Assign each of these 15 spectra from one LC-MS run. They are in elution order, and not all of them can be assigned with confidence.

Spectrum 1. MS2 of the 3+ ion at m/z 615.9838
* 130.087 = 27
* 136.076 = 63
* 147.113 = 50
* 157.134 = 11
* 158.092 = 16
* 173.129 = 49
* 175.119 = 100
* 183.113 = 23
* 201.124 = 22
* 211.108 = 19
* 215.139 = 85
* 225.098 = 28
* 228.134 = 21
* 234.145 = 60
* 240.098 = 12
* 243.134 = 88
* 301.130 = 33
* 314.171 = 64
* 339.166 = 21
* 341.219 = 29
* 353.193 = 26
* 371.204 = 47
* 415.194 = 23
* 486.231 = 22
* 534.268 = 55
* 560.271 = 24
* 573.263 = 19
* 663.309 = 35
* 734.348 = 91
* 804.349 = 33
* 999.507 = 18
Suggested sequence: LQ[Deamidated]ALKDGGGASLAEYHSK (firm)
Marked peaks: 130.087: y1-NH3; 136.076: Imm-Y; 147.113: y1; 173.129: SL-CO internal; 183.113: SL-H2O internal; 201.124: SL internal; 215.139: a2; 225.098: HS internal; 234.145: y2; 243.134: b2; 301.130: YH internal; 314.171: b3; 353.193: y3-H2O; 371.204: y3; 534.268: y4; 560.271: y11++; 663.309: y5; 734.348: y6; 999.507: b11

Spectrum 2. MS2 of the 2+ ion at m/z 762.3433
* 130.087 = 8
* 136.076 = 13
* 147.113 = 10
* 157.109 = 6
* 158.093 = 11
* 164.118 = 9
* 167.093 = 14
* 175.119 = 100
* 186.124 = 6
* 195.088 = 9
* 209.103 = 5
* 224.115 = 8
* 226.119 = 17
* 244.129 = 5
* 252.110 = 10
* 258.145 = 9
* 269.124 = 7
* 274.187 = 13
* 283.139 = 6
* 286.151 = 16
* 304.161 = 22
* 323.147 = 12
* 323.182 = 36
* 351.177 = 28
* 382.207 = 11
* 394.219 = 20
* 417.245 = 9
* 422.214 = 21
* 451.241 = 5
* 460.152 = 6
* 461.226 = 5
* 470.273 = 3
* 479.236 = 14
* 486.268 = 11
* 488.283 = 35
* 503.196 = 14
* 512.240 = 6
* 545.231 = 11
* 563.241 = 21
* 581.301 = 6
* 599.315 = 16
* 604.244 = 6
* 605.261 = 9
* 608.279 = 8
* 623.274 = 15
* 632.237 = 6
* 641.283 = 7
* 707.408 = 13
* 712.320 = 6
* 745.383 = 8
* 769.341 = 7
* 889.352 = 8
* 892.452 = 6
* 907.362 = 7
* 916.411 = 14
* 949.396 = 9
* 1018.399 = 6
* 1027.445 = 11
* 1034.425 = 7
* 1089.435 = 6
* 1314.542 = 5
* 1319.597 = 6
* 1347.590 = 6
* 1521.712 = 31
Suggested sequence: VGGHAGEFGAEALER with an aluminium ion in place of three protons (+23.958 Da) (unlocalised) (good)
Marked peaks: 157.109: y1-H2O; 158.093: y1-NH3; 167.093: GH-CO internal; 175.119: y1; 186.124: a3; 195.088: GH internal; 209.103: HA internal; 252.110: GGH internal; 286.151: y2-H2O; 304.161: y2; 323.147: GGHA internal; 323.182: a4; 351.177: b4; 394.219: a5; 417.245: y3; 422.214: b5; 451.241: a6; 461.226: b6-H2O; 470.273: y4-H2O; 479.236: b6; 488.283: y4; 608.279: b7; 623.274: y5-H2O; 641.283: y5; 712.320: y6; 769.341: y7; 916.411: y8; 1018.399: b11-H2O; 1027.445: y9-H2O; 1089.435: b12-H2O

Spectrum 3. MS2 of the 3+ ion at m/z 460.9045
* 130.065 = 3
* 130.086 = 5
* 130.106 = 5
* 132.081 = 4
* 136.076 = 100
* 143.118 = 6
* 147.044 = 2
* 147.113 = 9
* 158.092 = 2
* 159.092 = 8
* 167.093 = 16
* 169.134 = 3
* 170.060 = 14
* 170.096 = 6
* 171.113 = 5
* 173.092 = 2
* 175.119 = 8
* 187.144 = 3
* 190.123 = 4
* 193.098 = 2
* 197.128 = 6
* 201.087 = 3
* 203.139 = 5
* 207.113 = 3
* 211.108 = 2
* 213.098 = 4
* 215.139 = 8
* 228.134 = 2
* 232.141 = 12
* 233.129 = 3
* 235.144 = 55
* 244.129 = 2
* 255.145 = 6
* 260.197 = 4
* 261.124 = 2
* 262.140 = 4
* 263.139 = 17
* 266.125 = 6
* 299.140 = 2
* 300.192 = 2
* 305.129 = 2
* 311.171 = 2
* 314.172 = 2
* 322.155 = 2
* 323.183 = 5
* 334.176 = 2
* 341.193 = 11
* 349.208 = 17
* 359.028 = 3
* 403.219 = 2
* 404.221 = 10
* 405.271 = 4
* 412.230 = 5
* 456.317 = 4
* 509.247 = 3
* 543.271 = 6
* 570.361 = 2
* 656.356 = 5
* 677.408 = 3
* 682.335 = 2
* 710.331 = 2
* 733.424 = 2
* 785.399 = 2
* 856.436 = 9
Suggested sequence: YVYVAELMAH[Carbamidomethyl]K (good)
Marked peaks: 130.086: y1-NH3; 136.076: Imm-Y; 143.118: VA-CO internal; 147.113: y1; 171.113: VA internal; 173.092: AE-CO internal; 201.087: AE internal; 235.144: a2; 263.139: b2; 266.125: AH[Carbamidomethyl] internal; 314.172: AEL internal; 323.183: y2-H2O; 334.176: YVA internal; 341.193: y2; 412.230: y3; 543.271: y4; 656.356: y5; 785.399: y6; 856.436: y7

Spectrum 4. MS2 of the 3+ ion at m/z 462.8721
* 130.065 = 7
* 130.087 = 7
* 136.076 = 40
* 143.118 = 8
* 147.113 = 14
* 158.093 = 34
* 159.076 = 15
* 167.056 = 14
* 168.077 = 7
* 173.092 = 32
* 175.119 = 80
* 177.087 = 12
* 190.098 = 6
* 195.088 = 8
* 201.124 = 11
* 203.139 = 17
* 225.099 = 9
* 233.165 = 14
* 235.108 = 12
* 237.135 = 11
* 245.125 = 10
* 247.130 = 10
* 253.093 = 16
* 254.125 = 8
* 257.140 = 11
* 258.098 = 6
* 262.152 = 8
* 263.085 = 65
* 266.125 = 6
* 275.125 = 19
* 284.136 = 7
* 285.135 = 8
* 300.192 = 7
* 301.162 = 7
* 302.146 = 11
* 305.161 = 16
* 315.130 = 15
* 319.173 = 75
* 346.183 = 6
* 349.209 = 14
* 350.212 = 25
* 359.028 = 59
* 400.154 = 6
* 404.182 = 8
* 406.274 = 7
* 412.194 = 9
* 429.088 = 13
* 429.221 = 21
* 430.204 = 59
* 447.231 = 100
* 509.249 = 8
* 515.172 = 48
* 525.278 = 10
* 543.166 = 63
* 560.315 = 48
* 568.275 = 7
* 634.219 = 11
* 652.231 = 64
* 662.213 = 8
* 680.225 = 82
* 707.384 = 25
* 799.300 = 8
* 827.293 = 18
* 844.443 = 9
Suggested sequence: C[Pyro-carbamidomethyl]FDHHFLQGSR (fair)
Marked peaks: 158.093: y1-NH3; 175.119: y1; 225.099: DH-CO internal; 245.125: y2-NH3; 247.130: HH-CO internal; 253.093: DH internal; 257.140: HF-CO internal; 262.152: y2; 263.085: a2; 275.125: HH internal; 285.135: HF internal; 301.162: y3-H2O; 302.146: y3-NH3; 319.173: y3; 429.221: y4-H2O; 430.204: y4-NH3; 447.231: y4; 515.172: a4; 543.166: b4; 560.315: y5; 652.231: a5; 662.213: b5-H2O; 680.225: b5; 707.384: y6; 799.300: a6; 827.293: b6; 844.443: y7

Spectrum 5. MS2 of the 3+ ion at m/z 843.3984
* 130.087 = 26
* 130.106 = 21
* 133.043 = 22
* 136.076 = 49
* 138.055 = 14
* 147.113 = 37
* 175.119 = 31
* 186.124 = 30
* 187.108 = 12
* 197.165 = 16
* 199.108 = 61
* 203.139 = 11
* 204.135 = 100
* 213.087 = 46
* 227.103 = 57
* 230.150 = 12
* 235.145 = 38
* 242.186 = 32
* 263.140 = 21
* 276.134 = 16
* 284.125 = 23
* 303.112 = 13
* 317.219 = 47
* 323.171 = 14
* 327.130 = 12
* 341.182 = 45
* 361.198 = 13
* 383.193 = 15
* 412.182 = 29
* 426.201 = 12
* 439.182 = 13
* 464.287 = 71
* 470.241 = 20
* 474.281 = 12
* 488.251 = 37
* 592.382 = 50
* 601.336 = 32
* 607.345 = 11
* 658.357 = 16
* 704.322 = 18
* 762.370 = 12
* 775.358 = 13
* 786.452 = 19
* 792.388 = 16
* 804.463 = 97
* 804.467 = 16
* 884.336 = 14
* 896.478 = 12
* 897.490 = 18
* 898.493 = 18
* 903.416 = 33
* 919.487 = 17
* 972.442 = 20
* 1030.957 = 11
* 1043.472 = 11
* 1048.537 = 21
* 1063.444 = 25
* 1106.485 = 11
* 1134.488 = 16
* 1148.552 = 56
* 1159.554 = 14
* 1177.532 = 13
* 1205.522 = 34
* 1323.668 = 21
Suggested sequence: LKPEPDAQC[Carbamidomethyl]AAFQEDPDKFLGK and an aluminium ion in place of three protons (+23.958 Da), position not fixed by the fragments (good)
Marked peaks: 130.087: y1-NH3; 133.043: Imm-C(cam); 147.113: y1; 186.124: y2-H2O; 187.108: y2-NH3; 199.108: PE-CO internal; 204.135: y2; 213.087: DP internal; 227.103: PE internal; 242.186: b2; 276.134: FQ internal; 303.112: C[Carbamidomethyl]AA internal; 317.219: y3; 341.182: PDK internal; 464.287: y4; 488.251: PDKF internal; 592.382: y5; 601.336: PDKFL internal; 658.357: PDKFLG internal; 704.322: b6; 775.358: b7; 786.452: y7-H2O; 804.463: y7; 903.416: b8; 919.487: y8; 1030.957: y18++; 1048.537: y9; 1063.444: b9; 1106.485: b19++; 1134.488: b10; 1177.532: a11; 1205.522: b11; 1323.668: y11

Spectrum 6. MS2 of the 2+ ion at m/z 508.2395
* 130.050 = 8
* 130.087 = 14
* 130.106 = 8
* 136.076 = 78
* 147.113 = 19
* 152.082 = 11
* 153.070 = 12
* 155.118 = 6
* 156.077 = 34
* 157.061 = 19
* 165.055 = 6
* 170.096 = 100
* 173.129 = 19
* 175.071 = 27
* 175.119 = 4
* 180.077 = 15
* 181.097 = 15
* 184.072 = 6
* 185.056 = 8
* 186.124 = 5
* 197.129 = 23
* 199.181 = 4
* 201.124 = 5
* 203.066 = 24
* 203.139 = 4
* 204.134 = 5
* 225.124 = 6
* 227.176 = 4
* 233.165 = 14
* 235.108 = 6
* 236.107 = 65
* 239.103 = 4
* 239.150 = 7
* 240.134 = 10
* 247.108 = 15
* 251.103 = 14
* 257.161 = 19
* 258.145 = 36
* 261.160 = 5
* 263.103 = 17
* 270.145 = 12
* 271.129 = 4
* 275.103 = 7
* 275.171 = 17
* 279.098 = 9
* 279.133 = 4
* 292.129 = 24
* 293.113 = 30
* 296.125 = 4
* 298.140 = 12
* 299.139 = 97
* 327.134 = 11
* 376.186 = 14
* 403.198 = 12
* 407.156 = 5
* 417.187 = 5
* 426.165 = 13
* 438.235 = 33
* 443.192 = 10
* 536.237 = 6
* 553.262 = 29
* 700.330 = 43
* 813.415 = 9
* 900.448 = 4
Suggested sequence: N[Deamidated]SLFDYQK (firm)
Marked peaks: 130.087: y1-NH3; 136.076: Imm-Y; 147.113: y1; 175.071: a2; 185.056: b2-H2O; 203.066: b2; 257.161: y2-H2O; 258.145: y2-NH3; 275.171: y2; 298.140: b3-H2O; 376.186: LFD internal; 407.156: DYQ internal; 426.165: FDY internal; 438.235: y3; 536.237: y4-NH3; 553.262: y4; 700.330: y5; 813.415: y6; 900.448: y7

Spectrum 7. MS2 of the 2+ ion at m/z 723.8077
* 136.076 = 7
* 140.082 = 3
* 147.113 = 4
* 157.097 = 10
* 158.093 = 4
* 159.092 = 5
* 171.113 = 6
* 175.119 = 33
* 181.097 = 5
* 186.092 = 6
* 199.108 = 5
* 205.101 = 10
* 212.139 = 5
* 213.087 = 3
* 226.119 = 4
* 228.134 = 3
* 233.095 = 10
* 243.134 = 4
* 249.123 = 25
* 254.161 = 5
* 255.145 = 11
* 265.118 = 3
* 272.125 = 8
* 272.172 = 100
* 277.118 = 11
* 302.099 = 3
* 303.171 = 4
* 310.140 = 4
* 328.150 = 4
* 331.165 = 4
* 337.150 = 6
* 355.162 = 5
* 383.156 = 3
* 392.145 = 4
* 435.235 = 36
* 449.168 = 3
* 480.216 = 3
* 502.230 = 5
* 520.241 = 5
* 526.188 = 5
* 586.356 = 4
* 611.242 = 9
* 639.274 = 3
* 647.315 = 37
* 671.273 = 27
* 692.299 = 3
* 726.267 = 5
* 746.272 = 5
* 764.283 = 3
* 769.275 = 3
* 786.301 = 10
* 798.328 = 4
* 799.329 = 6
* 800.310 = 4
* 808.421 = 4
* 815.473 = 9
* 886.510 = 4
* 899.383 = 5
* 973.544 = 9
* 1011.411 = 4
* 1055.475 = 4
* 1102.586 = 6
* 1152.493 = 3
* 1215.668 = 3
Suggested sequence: FEDGVLDPDYPR plus an aluminium ion in place of three protons (+23.958 Da), site not determined (good)
Marked peaks: 136.076: Imm-Y; 157.097: GV internal; 158.093: y1-NH3; 175.119: y1; 213.087: PD internal; 249.123: a2; 254.161: y2-H2O; 255.145: y2-NH3; 272.125: DGV internal; 272.172: y2; 277.118: b2; 302.099: EDG internal; 392.145: b3; 435.235: y3; 449.168: b4; 647.315: y5; 769.275: y6-NH3; 786.301: y6; 800.310: b7; 899.383: y7; 1055.475: y9; 1152.493: y10-H2O

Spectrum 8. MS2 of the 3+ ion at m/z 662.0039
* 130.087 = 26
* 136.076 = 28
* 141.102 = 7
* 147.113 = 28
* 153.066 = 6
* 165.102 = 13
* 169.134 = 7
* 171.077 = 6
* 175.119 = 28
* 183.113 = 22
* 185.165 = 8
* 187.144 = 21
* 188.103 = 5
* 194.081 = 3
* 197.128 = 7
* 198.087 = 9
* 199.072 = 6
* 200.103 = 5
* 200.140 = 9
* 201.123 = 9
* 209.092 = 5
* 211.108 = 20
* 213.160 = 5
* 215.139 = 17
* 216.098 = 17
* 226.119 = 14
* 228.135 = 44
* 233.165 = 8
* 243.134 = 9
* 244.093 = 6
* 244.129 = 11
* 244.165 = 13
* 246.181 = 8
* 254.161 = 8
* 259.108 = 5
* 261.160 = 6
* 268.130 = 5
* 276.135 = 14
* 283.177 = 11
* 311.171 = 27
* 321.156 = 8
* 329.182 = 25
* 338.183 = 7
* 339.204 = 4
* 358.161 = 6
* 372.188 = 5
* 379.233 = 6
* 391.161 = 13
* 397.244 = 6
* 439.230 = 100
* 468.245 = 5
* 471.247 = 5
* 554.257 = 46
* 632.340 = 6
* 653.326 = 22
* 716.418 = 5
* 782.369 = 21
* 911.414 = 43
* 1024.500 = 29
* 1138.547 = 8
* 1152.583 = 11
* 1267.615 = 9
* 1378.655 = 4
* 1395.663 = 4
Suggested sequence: LNTLFQDKLEEVN[Deamidated]TYR (firm)
Marked peaks: 136.076: Imm-Y; 175.119: y1; 187.144: TL-CO internal; 188.103: NT-CO internal; 197.128: TL-H2O internal; 198.087: NT-H2O internal; 200.140: a2; 211.108: b2-NH3; 215.139: TL internal; 216.098: NT internal; 228.135: b2; 233.165: LF-CO internal; 243.134: LE internal; 244.093: QD internal; 244.129: DK internal; 261.160: LF internal; 276.135: FQ internal; 311.171: b3-H2O; 321.156: y2-NH3; 329.182: b3; 338.183: y2; 358.161: EEV internal; 372.188: QDK internal; 391.161: FQD internal; 439.230: y3; 471.247: LEEV internal; 554.257: y4; 653.326: y5; 782.369: y6; 911.414: y7; 1024.500: y8; 1152.583: y9; 1267.615: y10; 1378.655: y11-NH3

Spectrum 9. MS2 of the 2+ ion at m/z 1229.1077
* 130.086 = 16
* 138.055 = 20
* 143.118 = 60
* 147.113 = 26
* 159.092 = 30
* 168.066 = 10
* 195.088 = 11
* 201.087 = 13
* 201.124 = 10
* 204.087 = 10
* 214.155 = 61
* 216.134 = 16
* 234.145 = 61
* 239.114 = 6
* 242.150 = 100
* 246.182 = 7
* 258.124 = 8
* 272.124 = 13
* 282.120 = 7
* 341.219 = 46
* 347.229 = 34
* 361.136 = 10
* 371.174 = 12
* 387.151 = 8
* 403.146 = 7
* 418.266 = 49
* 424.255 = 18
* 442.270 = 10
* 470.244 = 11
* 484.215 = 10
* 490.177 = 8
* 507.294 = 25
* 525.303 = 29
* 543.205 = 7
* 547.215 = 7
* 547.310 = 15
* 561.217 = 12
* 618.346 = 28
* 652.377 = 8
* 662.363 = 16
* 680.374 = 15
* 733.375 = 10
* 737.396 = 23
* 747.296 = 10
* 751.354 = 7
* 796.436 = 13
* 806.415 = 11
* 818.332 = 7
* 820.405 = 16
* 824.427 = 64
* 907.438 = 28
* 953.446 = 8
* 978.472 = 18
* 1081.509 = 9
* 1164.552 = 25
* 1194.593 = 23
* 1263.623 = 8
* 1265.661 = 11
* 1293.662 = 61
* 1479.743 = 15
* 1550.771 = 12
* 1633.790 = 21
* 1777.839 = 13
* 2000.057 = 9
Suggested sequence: [Carbamidomethyl]-LAVTTHGSPC[Carbamidomethyl]LVWASSDAEALSK (fair)
Marked peaks: 130.086: y1-NH3; 143.118: a1; 147.113: y1; 159.092: Imm-W; 195.088: HG internal; 201.087: AE internal; 201.124: VT internal; 214.155: a2; 216.134: y2-H2O; 234.145: y2; 239.114: TH internal; 242.150: b2; 258.124: WA internal; 272.124: AEA internal; 282.120: HGS internal; 341.219: b3; 347.229: y3; 361.136: ASSD internal; 371.174: PC[Carbamidomethyl]L internal; 387.151: DAEA internal; 403.146: SDAE internal; 418.266: y4; 424.255: b4-H2O; 442.270: b4; 470.244: PC[Carbamidomethyl]LV internal; 525.303: b5-H2O; 547.310: y5; 618.346: y6; 652.377: a6; 662.363: b6-H2O; 680.374: b6; 733.375: y7; 737.396: b7; 796.436: a8; 806.415: b8-H2O; 820.405: y8; 824.427: b8; 907.438: y9; 978.472: y10; 1081.509: b10; 1164.552: y11; 1194.593: b11; 1263.623: y12; 1265.661: a12; 1293.662: b12; 1479.743: b13; 1550.771: b14; 1633.790: y15; 1777.839: y17

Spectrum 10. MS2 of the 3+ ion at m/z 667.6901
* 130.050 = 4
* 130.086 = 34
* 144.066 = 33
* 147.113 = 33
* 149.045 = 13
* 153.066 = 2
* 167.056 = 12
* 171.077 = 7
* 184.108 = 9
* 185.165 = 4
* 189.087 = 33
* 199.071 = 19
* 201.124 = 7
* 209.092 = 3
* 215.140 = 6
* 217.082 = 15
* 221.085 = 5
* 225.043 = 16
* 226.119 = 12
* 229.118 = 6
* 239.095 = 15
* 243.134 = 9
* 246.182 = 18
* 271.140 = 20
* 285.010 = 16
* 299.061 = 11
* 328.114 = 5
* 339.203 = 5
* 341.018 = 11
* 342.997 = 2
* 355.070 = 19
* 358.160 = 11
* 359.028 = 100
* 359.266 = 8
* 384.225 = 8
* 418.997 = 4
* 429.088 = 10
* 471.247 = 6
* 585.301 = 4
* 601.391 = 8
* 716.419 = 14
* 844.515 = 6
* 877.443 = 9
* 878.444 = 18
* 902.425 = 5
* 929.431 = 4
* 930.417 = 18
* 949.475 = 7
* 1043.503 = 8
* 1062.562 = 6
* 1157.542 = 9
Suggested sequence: DTEGLRQ[Deamidated]ELNKDLELVK (good); DTEGLRQELN[Deamidated]KDLELVK (speculative)
These differ only in where the modification sits.
Marked peaks for the leading candidate: 130.086: y1-NH3; 147.113: y1; 189.087: a2; 199.071: b2-H2O; 217.082: b2; 246.182: y2; 328.114: b3-H2O; 358.160: DLE internal; 359.266: y3; 471.247: DLEL internal; 601.391: y5; 716.419: y6; 844.515: y7; 878.444: b15++; 902.425: a8; 930.417: b8; 1043.503: b9; 1157.542: b10

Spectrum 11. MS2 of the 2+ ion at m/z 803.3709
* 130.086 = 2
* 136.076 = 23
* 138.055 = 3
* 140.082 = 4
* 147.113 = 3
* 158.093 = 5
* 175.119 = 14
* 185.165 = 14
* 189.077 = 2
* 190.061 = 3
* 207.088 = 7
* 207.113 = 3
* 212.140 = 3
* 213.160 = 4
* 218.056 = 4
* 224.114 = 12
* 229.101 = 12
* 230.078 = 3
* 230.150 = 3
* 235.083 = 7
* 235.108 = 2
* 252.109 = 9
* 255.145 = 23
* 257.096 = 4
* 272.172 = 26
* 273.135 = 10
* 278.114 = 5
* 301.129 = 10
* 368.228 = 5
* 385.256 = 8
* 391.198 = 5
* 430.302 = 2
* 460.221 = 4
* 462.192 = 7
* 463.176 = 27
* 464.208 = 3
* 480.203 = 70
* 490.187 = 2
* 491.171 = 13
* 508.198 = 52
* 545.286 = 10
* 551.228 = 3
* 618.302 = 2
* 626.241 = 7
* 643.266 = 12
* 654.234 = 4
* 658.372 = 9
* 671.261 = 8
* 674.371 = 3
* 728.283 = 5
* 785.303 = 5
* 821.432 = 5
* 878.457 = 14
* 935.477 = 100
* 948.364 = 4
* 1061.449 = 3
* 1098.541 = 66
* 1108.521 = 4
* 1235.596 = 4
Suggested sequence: C[Pyro-carbamidomethyl]INHYGGYLC[Carbamidomethyl]LPR (fair)
Marked peaks: 136.076: Imm-Y; 158.093: y1-NH3; 175.119: y1; 224.114: NH-CO internal; 229.101: a2; 252.109: NH internal; 255.145: y2-NH3; 257.096: b2; 272.172: y2; 273.135: HY-CO internal; 278.114: YGG internal; 301.129: HY internal; 368.228: y3-NH3; 385.256: y3; 391.198: GGYL internal; 480.203: a4; 490.187: b4-H2O; 491.171: b4-NH3; 508.198: b4; 545.286: y4; 618.302: y10++; 643.266: a5; 654.234: b5-NH3; 658.372: y5; 671.261: b5; 728.283: b6; 785.303: b7; 821.432: y6; 878.457: y7; 935.477: y8; 948.364: b8; 1061.449: b9; 1098.541: y9; 1235.596: y10

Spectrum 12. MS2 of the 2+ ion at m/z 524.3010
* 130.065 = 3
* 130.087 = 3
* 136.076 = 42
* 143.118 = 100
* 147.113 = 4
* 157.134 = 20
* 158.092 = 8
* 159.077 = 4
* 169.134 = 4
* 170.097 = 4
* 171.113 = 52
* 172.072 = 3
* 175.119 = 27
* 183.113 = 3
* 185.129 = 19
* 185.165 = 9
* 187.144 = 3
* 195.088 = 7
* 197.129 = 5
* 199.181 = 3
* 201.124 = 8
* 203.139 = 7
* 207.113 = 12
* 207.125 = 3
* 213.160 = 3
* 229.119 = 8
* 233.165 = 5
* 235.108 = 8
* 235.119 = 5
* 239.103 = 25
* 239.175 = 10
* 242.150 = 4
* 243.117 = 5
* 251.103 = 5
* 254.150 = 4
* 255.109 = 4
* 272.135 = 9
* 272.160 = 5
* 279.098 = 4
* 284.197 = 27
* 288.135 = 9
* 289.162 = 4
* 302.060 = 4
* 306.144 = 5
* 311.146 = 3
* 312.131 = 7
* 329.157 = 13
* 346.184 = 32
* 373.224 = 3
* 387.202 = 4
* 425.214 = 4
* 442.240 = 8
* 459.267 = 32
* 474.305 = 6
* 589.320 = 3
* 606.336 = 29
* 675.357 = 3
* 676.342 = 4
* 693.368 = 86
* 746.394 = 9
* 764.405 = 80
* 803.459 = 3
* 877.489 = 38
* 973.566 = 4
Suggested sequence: GILASFLGNR (fair)
Marked peaks: 143.118: a2; 157.134: LA-CO internal; 158.092: y1-NH3; 159.077: AS internal; 171.113: b2; 172.072: GN internal; 175.119: y1; 185.129: LA internal; 207.113: SF-CO internal; 235.108: SF internal; 254.150: LAS-H2O internal; 272.135: y2-NH3; 272.160: LAS internal; 284.197: b3; 288.135: ASF-H2O internal; 289.162: y2; 306.144: ASF internal; 329.157: y3-NH3; 346.184: y3; 442.240: y4-NH3; 459.267: y4; 606.336: y5; 675.357: y6-H2O; 676.342: y6-NH3; 693.368: y6; 746.394: y7-H2O; 764.405: y7; 877.489: y8

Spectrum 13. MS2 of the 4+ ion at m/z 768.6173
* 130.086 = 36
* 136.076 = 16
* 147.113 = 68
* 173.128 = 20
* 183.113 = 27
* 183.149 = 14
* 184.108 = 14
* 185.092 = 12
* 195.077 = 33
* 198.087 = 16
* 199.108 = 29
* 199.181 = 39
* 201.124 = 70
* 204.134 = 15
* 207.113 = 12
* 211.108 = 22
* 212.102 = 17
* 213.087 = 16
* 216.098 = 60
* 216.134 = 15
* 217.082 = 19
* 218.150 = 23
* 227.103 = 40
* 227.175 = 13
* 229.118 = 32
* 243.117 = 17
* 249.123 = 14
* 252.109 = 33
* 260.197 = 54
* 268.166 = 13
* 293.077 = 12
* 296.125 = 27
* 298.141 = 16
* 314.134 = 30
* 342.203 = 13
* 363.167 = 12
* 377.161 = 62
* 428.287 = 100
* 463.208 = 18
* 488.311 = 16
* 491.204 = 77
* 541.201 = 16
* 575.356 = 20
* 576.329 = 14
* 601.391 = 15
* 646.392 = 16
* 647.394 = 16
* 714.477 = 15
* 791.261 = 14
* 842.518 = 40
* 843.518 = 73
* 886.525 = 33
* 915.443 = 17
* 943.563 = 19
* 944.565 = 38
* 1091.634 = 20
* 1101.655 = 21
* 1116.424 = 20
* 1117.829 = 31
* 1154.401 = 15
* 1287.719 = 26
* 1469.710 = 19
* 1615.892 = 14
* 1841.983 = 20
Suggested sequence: NPDDSNHSFTDPESLQGESKGDILDILK (good)
Marked peaks: 130.086: y1-NH3; 147.113: y1; 184.108: a2; 195.077: b2-NH3; 212.102: b2; 260.197: y2; 296.125: TDP-H2O internal; 314.134: TDP internal; 342.203: DIL internal; 488.311: y4; 601.391: y5; 714.477: y6; 886.525: y8; 1101.655: y10; 1287.719: y12; 1615.892: y15; 1841.983: y17

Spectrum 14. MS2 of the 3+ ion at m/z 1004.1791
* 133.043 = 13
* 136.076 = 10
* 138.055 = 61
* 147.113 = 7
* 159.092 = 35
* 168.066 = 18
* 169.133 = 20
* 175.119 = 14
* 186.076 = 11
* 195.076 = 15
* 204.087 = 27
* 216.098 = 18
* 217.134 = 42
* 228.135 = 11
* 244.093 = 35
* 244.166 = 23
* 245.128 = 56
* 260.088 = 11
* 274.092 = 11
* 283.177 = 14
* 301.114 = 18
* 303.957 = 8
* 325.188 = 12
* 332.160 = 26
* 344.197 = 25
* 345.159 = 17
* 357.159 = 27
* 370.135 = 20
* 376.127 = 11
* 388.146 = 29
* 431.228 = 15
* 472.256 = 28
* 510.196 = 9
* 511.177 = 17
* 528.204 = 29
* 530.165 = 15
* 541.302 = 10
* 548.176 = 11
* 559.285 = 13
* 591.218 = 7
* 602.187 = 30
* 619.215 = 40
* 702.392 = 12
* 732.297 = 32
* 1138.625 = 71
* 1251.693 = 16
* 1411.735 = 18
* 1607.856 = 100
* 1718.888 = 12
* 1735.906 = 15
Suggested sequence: [Carbamidomethyl]-ADGSC[Carbamidomethyl]ALLSPFVQPVC[Carbamidomethyl]LPSSAVRPAEPK (fair)
Marked peaks: 133.043: Imm-C(cam); 147.113: y1; 216.098: a2; 217.134: PF-CO internal; 228.135: VQ internal; 244.093: b2; 244.166: y2; 245.128: PF internal; 260.088: DGS internal; 301.114: b3; 325.188: VQP internal; 332.160: SPF internal; 344.197: PFV internal; 345.159: C[Carbamidomethyl]AL internal; 357.159: PVC[Carbamidomethyl] internal; 370.135: b4-H2O; 376.127: GSC[Carbamidomethyl]A internal; 388.146: b4; 431.228: SPFV internal; 472.256: PFVQ internal; 530.165: b5-H2O; 541.302: y5; 548.176: b5; 591.218: a6; 619.215: b6; 732.297: b7; 1138.625: y11; 1411.735: y13; 1607.856: y15; 1718.888: y16-NH3; 1735.906: y16

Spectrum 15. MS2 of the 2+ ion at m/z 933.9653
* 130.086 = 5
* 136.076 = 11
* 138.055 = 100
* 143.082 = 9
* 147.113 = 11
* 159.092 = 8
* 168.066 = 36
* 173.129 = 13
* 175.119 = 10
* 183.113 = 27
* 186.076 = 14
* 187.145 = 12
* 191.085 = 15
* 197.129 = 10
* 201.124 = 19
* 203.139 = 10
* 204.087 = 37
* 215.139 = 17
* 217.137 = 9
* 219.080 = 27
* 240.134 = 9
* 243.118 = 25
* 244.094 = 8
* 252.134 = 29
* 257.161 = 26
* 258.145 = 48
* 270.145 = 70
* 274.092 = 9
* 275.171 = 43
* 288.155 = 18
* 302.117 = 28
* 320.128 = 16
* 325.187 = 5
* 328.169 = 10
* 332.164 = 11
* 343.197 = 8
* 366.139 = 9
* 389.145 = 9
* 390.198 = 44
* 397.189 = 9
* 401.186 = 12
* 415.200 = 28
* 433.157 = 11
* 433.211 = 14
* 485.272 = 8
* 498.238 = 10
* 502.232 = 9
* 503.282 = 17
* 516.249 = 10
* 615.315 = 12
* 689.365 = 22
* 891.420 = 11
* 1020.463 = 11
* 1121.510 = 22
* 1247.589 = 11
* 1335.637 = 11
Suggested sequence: VTSMLTITESDWLN[Deamidated]QK (firm)
Marked peaks: 130.086: y1-NH3; 147.113: y1; 159.092: Imm-W; 173.129: a2; 183.113: b2-H2O; 187.145: LT-CO internal; 191.085: SM-CO internal; 197.129: LT-H2O internal; 201.124: b2; 215.139: LT internal; 219.080: SM internal; 244.094: N[Deamidated]Q internal; 257.161: y2-H2O; 258.145: y2-NH3; 270.145: b3-H2O; 275.171: y2; 288.155: b3; 302.117: TSM-H2O internal; 320.128: TSM internal; 332.164: SML internal; 389.145: SDW internal; 390.198: y3; 401.186: b4-H2O; 415.200: DWL internal; 433.157: TESD internal; 433.211: TSML internal; 485.272: y4-H2O; 502.232: SDWL internal; 503.282: y4; 615.315: b6-H2O; 689.365: y5; 891.420: y7; 1020.463: y8; 1121.510: y9; 1335.637: y11

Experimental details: The sample analysed here came from Equus caballus. The study profiles the equine synovial fluid proteome to find protein markers that separate septic from non-septic joint disease, and osteoarthritis from osteochondrosis. Synovial fluid from clinically diagnosed horses and from healthy abattoir joints was compared by label-free quantitative proteomics. The runs here cover the healthy, osteoarthritis and osteochondrosis groups. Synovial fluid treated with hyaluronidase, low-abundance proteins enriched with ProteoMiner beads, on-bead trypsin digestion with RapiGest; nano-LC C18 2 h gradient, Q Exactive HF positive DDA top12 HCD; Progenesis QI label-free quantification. Sample details: material: synovial fluid; health: osteoarthritis; extract: ProteoMiner low-abundance protein enrichment, on-bead tryptic digest. Enzyme used for proteolysis: trypsin.